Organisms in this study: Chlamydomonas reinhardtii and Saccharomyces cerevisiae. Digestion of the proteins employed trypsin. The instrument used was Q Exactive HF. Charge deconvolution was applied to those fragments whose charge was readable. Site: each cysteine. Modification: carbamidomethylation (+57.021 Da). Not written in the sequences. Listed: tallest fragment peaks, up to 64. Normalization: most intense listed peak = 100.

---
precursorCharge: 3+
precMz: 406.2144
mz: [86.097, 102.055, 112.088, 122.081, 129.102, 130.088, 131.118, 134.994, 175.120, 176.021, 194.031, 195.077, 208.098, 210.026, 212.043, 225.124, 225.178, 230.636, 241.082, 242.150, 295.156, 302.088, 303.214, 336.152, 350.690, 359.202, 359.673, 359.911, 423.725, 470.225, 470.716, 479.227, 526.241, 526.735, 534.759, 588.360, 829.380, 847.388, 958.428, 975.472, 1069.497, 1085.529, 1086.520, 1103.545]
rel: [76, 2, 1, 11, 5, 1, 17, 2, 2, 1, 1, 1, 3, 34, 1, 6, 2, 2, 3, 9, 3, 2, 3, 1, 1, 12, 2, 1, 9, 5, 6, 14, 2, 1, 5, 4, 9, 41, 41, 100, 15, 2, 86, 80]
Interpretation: LQEEERERK
Conf.: near certain
Precursor error: +0.5 ppm
Ions assigned: 86.097 immonium L/I; 102.055 immonium E; 112.088 immonium R-NH3; 129.102 y1-H2O; 130.088 y1-NH3; 225.124 b2-NH3; 242.150 b2; 303.214 y2; 350.690 y5-NH3++; 359.202 y5++; 423.725 y6++; 588.360 y4; 1085.529 y8-H2O; 1086.520 y8-NH3; 1103.545 y8